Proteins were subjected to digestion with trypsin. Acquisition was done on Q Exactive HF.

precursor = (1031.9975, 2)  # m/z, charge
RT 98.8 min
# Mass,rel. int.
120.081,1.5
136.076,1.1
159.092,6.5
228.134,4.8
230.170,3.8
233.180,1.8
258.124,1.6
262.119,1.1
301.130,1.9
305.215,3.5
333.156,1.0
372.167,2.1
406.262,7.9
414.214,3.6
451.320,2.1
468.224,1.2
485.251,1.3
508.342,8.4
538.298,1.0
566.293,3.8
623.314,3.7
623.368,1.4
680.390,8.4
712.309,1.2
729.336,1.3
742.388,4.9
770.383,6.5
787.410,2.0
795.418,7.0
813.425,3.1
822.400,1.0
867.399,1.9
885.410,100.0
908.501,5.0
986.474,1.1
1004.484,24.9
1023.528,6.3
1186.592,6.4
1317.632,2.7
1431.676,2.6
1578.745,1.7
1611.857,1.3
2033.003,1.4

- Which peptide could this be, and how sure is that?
  LNWAFNMYDLDGDGK[+304.2071], probability 99%

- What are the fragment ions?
  120.081 = immonium F; 136.076 = immonium Y; 159.092 = immonium W; 228.134 = b_2; 305.215 = whole tag; 333.156 = int(AFN); 372.167 = int(NWA); 414.214 = b_3; 451.320 = y_1; 468.224 = b_4-NH3; 485.251 = b_4; 508.342 = y_2; 623.368 = y_3; 680.390 = y_4; 729.336 = b_6-NH3; 795.418 = y_5; 908.501 = y_6; 1023.528 = y_7; 1186.592 = y_8; 1317.632 = y_9; 1431.676 = y_10; 1578.745 = y_11